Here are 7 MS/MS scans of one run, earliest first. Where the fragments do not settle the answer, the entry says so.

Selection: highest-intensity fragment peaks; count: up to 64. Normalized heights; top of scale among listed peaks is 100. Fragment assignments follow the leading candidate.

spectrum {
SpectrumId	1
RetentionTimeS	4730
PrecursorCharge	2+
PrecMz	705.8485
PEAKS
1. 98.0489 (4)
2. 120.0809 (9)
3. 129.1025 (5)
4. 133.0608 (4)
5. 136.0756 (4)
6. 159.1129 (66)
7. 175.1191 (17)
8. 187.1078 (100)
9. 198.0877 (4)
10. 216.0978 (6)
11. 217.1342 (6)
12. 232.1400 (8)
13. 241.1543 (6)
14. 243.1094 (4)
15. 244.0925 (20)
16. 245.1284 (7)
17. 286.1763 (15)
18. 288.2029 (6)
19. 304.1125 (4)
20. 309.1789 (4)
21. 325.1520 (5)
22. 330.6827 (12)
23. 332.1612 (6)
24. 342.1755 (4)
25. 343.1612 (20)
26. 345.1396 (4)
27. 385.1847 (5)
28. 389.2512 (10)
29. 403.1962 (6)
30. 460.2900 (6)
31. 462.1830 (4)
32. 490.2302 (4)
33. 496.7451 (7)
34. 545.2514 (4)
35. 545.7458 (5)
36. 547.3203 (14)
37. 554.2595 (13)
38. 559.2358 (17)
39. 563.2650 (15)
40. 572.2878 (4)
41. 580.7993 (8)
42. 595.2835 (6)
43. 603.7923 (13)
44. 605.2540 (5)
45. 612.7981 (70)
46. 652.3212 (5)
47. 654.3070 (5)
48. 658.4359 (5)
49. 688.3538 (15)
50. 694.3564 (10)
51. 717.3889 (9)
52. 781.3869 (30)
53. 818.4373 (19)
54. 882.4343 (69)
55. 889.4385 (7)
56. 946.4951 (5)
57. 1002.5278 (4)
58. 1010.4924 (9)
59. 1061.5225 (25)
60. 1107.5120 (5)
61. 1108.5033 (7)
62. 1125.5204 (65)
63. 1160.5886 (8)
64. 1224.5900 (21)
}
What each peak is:
- b2, 187.1078
- y11 2+, 612.7981
- y8, 882.4343
- a2, 159.1129
- y10, 1125.5204
- y7, 781.3869
- y10-CH4SO, 1061.5225
- y11, 1224.5900
- int. VN(deam)Q, 343.1612
- int. N(deam)Q, 244.0925
- y8-CH4SO, 818.4373
- y1, 175.1191
- b3, 286.1763
- y10 2+, 563.2650
- y5, 547.3203
- y10-H2O 2+, 554.2595
- y11-H2O 2+, 603.7923
- y6, 694.3564
- y3, 389.2512
- y7-CH4SO, 717.3889
- y9, 1010.4924
- y11-CH4SO 2+, 580.7993
- y11-CH4SO, 1160.5886
- y10-NH3, 1108.5033
- y9-H2O 2+, 496.7451
- y2, 288.2029
- int. N(deam)Q-CO, 216.0978
- y4, 460.2900
- y10-H2O, 1107.5120
- y9-CH4SO, 946.4951
- int. N(deam)QT, 345.1396
Hits:
- SVVN(deam)QTSM(ox)SATIR - 98%
Molecular formula: C56H99N17O23S

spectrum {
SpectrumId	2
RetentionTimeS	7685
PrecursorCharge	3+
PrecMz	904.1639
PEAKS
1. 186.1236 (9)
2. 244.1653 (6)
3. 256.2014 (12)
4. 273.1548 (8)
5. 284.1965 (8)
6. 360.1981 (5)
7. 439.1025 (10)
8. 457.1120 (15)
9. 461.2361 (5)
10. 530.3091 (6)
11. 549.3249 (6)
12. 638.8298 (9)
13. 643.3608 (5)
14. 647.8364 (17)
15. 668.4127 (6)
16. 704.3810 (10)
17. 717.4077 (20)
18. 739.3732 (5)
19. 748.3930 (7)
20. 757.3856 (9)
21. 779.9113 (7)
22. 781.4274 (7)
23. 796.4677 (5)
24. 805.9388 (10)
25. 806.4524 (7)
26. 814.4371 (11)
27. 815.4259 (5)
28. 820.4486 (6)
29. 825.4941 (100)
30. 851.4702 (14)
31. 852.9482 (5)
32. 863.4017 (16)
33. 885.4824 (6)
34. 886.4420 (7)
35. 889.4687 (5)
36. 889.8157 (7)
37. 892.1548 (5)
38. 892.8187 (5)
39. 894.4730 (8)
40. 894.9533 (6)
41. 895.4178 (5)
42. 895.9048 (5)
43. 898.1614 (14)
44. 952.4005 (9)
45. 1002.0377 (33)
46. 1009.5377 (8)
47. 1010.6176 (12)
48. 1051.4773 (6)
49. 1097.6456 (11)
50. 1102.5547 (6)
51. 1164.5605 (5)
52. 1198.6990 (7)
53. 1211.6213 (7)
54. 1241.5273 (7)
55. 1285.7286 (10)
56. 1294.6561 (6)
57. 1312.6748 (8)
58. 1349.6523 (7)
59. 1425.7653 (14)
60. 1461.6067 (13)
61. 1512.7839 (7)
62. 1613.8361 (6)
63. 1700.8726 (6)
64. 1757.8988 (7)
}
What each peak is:
- y8, 825.4941
- b11-H2O 2+, 647.8364
- y17 2+, 851.4702
- prec-H2O 3+, 898.1614
- b12, 1425.7653
- y10, 1010.6176
- a2, 256.2014
- y11, 1097.6456
- y13, 1285.7286
- b12-H2O 2+, 704.3810
- int. GK, 186.1236
- b8, 1009.5377
- b2, 284.1965
- b11, 1312.6748
- int. SGK, 273.1548
- b13, 1512.7839
- y12, 1198.6990
- b10, 1211.6213
- b13-NH3 2+, 748.3930
- b16, 1757.8988
- b5, 668.4127
- b14, 1613.8361
- b15, 1700.8726
- y5, 530.3091
- b11-H2O, 1294.6561
- y11 2+, 549.3249
- y3, 360.1981
- y13 2+, 643.3608
Hits:
- (cam)-LLVERPEDTTTLSTSGKPVVAVGQR - 65%

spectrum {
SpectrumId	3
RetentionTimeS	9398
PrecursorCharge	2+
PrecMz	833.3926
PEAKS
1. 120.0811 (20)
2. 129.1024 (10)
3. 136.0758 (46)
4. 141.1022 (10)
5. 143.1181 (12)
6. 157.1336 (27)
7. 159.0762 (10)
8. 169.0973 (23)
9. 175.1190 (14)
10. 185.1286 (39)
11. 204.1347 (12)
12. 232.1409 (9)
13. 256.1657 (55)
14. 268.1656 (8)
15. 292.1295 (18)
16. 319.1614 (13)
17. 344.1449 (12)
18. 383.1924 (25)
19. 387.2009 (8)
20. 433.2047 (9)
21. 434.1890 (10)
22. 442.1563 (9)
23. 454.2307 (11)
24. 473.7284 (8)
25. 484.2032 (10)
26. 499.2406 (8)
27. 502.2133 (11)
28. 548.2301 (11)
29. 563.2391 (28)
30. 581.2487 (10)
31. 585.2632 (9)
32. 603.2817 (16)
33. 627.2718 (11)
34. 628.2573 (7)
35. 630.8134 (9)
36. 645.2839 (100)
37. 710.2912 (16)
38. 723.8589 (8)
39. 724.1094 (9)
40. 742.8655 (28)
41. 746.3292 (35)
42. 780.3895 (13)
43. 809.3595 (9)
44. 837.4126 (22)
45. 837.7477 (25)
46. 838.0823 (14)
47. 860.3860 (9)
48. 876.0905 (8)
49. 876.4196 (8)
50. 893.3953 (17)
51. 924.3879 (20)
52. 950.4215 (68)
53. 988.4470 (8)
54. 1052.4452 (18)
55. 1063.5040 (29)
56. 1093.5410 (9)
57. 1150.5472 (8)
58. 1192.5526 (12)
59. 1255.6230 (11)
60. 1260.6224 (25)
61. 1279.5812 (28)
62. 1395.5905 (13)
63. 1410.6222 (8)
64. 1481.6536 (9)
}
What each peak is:
- y6, 645.2839
- y9, 950.4215
- b3, 256.1657
- b2, 185.1286
- y7, 746.3292
- y10, 1063.5040
- y12, 1279.5812
- a2, 157.1336
- F immonium, 120.0811
- y8, 893.3953
- b6, 603.2817
- y3, 319.1614
- y2, 204.1347
- y11, 1192.5526
- y5, 548.2301
- y6-H2O, 627.2718
- y1-H2O, 129.1024
- y4, 434.1890
- y14, 1481.6536
- int. PNN(deam)D, 442.1563
- y13, 1410.6222
- y6-NH3, 628.2573
Hits:
- AIAMSELGFTPNN(deam)DGK - 75%
- AIAMSELGFTPN(deam)NDGK - 20%
The peaks do not settle the modification site.

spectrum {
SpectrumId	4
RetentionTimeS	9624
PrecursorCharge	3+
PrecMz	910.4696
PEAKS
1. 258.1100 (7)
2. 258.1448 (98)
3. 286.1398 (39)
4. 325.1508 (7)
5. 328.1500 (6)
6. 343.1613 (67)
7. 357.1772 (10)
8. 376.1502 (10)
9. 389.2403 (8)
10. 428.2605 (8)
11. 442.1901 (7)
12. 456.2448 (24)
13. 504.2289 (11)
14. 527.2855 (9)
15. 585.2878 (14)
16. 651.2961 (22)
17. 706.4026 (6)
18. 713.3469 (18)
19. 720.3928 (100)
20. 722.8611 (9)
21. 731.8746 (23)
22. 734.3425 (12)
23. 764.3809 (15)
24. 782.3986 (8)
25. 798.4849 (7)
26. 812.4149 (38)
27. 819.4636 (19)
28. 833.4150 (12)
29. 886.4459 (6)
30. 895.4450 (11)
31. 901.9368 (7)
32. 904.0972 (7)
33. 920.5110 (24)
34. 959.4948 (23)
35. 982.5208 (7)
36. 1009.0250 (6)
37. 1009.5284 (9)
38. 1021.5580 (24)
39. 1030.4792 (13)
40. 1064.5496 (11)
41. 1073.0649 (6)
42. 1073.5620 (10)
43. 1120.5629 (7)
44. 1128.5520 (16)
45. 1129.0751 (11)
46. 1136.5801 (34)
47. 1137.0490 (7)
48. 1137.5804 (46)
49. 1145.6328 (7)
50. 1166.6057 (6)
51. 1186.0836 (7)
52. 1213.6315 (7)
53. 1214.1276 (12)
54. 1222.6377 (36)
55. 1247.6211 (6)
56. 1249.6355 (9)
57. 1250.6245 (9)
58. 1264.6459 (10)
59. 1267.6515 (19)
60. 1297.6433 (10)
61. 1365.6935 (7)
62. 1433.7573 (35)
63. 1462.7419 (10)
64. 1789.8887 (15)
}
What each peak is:
- y6, 720.3928
- a2, 258.1448
- b3, 343.1613
- y20 2+, 1137.5804
- b2, 286.1398
- b7, 812.4149
- y22 2+, 1222.6377
- y10, 1136.5801
- b4, 456.2448
- y8, 920.5110
- y9, 1021.5580
- y17 2+, 959.4948
- y13 2+, 731.8746
- y7, 819.4636
- b11, 1267.6515
- b6, 713.3469
- y16, 1789.8887
- b5, 585.2878
- y22-NH3 2+, 1214.1276
- y16 2+, 895.4450
- y19-NH3 2+, 1064.5496
- y20-NH3 2+, 1129.0751
- int. EQV, 357.1772
- y13, 1462.7419
- y11, 1264.6459
- y19 2+ isotope, 1073.5620
- y18 2+ isotope, 1009.5284
- b11-NH3, 1250.6245
- b11-H2O, 1249.6355
- y3, 389.2403
- y14 2+, 782.3986
- int. PTQD, 442.1901
- b3-H2O, 325.1508
- y12, 1365.6935
- y22-H2O 2+, 1213.6315
- int. EQ, 258.1100
- b10, 1166.6057
- y11-NH3, 1247.6211
- y16-H2O 2+, 886.4459
- y18 2+, 1009.0250
- y19 2+, 1073.0649
- int. PET, 328.1500
Hits:
- (cam)-DLGIEQVKPETPTQDTTVPAYLEK - 70%

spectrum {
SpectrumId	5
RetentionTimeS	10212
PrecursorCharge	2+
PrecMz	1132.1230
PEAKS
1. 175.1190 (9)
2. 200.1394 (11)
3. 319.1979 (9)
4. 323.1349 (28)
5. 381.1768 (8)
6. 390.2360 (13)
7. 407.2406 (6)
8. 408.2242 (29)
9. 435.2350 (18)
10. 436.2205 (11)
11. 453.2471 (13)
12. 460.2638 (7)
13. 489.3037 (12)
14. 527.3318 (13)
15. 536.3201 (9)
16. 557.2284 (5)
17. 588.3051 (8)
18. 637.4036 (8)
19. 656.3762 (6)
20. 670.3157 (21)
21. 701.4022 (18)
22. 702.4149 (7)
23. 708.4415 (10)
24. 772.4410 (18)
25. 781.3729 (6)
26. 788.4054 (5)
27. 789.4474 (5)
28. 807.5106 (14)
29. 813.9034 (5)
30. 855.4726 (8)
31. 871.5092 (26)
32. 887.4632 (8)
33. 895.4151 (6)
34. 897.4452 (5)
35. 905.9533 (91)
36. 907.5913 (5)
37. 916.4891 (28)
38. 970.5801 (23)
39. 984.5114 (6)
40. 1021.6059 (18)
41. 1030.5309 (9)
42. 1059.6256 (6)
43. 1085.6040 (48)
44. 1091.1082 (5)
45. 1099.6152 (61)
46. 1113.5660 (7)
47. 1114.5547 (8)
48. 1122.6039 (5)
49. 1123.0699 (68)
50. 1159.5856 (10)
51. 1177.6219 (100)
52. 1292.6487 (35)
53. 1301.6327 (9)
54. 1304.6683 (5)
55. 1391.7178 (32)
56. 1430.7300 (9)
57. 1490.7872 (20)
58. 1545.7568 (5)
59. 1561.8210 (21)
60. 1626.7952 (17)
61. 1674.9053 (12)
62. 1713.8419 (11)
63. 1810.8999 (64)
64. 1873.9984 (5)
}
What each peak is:
- y12, 1177.6219
- prec-CH4SO 2+, 1099.6152
- b10, 1085.6040
- y13, 1292.6487
- y14, 1391.7178
- b8, 871.5092
- b9, 970.5801
- y16, 1561.8210
- y15, 1490.7872
- b7, 772.4410
- b10-CH4SO, 1021.6059
- b6, 701.4022
- b8-CH4SO, 807.5106
- y4, 390.2360
- y17, 1674.9053
- y5, 489.3037
- y2-H2O, 200.1394
- b7-CH4SO, 708.4415
- y3, 319.1979
- b17 2+, 887.4632
- b6-CH4SO, 637.4036
- b4, 460.2638
- y7, 702.4149
- y19, 1873.9984
- y8, 789.4474
- prec-H2O 2+, 1122.6039
Hits:
- KM(ox)LAQLAVVDPGSFSNVVATAK as its M+1 isotope - 90%
Molecular formula: C100H168N26O31S

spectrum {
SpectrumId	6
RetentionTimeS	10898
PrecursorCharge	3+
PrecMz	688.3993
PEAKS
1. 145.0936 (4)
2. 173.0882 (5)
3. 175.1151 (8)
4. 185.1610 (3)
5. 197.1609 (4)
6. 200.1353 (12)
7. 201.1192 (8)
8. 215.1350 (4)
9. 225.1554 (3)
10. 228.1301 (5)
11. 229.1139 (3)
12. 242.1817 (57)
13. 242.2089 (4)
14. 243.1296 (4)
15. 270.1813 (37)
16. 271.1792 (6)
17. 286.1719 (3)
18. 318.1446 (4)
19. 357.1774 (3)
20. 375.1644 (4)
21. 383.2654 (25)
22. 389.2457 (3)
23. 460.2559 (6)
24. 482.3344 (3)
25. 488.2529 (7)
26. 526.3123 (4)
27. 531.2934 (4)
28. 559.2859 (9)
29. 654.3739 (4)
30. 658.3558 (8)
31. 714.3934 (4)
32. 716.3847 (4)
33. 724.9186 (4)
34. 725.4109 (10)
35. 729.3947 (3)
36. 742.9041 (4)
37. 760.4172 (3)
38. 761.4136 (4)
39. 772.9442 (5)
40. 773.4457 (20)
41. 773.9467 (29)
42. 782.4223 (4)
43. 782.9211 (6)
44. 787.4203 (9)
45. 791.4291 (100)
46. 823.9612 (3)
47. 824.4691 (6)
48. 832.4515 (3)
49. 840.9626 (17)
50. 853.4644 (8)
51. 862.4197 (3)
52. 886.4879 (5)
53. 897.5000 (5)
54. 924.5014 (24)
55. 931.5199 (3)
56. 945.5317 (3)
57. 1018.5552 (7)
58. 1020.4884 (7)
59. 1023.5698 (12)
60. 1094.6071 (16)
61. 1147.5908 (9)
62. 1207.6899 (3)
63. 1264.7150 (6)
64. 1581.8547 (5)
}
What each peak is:
- y15 2+, 791.4291
- b2, 270.1813
- b3, 383.2654
- y8, 924.5014
- y16 2+, 840.9626
- y10, 1094.6071
- y9, 1023.5698
- y6, 725.4109
- int. PGYGLA, 559.2859
- y7, 853.4644
- int. PGYGL, 488.2529
- y12, 1264.7150
- y15-NH3 2+, 782.9211
- y2-NH3, 271.1792
- y17 2+, 897.5000
- y15, 1581.8547
- y4, 526.3123
- y15-H2O 2+, 782.4223
- y13 2+, 714.3934
- y5, 654.3739
- int. PGYG, 375.1644
- y14 2+, 742.9041
- int. PGY, 318.1446
- y11, 1207.6899
- y18-NH3 2+, 945.5317
- b4, 482.3344
- y16-NH3 2+, 832.4515
Hits:
- (cam)-VIIVPGYGLAVAQAQHTLR - 70%

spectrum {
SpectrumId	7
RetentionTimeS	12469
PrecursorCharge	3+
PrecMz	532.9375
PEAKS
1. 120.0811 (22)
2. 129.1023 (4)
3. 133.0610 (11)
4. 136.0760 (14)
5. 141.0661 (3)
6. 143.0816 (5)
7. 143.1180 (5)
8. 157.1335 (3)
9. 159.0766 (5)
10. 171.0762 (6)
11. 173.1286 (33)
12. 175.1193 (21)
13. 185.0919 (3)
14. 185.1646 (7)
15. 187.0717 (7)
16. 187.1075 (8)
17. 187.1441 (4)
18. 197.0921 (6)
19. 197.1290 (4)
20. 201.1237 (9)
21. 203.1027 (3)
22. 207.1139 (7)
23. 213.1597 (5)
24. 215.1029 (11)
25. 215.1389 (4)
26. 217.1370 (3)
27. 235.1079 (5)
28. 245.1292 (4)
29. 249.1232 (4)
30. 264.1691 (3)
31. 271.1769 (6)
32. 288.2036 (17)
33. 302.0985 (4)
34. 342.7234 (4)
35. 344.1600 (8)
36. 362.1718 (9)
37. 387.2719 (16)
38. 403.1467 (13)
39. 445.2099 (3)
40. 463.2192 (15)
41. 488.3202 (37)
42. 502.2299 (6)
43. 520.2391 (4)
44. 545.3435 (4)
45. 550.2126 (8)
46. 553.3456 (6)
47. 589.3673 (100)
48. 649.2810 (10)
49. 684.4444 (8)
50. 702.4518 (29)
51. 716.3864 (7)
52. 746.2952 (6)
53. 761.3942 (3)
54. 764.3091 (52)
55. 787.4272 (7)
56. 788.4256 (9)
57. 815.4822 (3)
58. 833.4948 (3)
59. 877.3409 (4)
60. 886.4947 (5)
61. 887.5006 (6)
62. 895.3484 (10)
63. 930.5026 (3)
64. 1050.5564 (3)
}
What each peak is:
- y5, 589.3673
- b7, 764.3091
- y4, 488.3202
- int. TV-CO, 173.1286
- y6, 702.4518
- F immonium, 120.0811
- y1, 175.1193
- y2, 288.2036
- y3, 387.2719
- b4, 463.2192
- int. TGED, 403.1467
- b2, 215.1029
- b8, 895.3484
- b6, 649.2810
- b3, 362.1718
- int. TV, 201.1237
- y6-H2O, 684.4444
- b3-H2O, 344.1600
- a2, 187.1075
- int. VL-CO, 185.1646
- int. GE, 187.0717
- int. SF-CO, 207.1139
- b5-H2O, 502.2299
- y2-NH3, 271.1769
- b2-H2O, 197.0921
- b7-H2O, 746.2952
- int. VL, 213.1597
- int. TG, 159.0766
- int. SF, 235.1079
- int. FT, 249.1232
- y6-H2O 2+, 342.7234
- int. LT-CO, 187.1441
- int. LT, 215.1389
- int. LT-H2O, 197.1290
- b5, 520.2391
- int. GED, 302.0985
- b8-H2O, 877.3409
- b4-H2O, 445.2099
- int. TT-H2O, 185.0919
- int. TG-H2O, 141.0661
- int. TT, 203.1027
- y7-H2O, 815.4822
- y8-H2O, 930.5026
- y7, 833.4948
Hits:
- (+26)-TSFTGEDMLTTVLR - 90%

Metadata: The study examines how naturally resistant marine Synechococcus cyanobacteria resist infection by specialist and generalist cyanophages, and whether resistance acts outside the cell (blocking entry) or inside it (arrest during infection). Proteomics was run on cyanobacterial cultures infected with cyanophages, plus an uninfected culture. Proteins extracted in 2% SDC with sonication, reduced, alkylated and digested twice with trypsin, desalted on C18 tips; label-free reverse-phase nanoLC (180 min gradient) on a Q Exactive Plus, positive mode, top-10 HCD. Conditions of this sample: organism: Synechococcus; treatment: cyanophage infection. The digesting enzyme was trypsin. Fragmentation = HCD.